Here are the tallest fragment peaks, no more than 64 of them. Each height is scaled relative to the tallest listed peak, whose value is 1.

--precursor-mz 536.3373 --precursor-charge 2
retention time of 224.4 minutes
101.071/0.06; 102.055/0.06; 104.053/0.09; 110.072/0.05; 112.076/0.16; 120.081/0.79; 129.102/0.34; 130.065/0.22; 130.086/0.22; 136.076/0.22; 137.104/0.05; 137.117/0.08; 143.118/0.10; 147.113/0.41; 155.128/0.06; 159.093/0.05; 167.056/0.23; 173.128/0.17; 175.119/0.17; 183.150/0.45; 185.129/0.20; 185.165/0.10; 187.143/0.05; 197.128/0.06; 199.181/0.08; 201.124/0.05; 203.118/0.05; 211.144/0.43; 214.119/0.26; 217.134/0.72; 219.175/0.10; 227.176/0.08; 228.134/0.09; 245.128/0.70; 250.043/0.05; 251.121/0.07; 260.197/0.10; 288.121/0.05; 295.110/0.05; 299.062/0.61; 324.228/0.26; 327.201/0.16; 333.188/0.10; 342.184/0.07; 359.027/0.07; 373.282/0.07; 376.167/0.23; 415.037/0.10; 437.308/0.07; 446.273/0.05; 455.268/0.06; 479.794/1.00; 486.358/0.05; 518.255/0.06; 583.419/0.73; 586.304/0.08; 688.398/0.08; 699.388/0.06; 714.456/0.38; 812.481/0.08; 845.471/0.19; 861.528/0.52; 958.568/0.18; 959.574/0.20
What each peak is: 147.113 = y1; 260.197 = y2; 373.282 = y3; 486.358 = y4; 583.419 = y5; 714.456 = y6; 861.528 = y7; 958.568 = y8; 479.794 = y8^2; 211.144 = b2; 586.304 = b5; 699.388 = b6; 812.481 = b7; 129.102 = y1-18; 130.086 = y1-17; 183.150 = a2; 199.181 = internal LL-28; 217.134 = internal PF-28; 227.176 = internal LL; 245.128 = internal PF; 324.228 = internal PLL; 342.184 = internal MPL; 376.167 = internal PFM; 455.268 = internal MPLL; 104.053 = imm M; 120.081 = imm F; 959.574 = y8 isotope
Potential peptides:
  IPFMPLLLK - 50%
  IPFMPLLIK - 50%
These differ only by I and L, which have the same mass.
Observed mass: 1070.660 Da

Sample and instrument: The sample derives from Homo sapiens. Recorded for this sample: material: formalin-fixed paraffin-embedded tumor tissue; clinical group: diffuse large B-cell lymphoma; mixed: patient tumor and super-SILAC cell line standard; extract: tryptic peptides, strong anion exchange fractionation. Method used for fragmentation: HCD.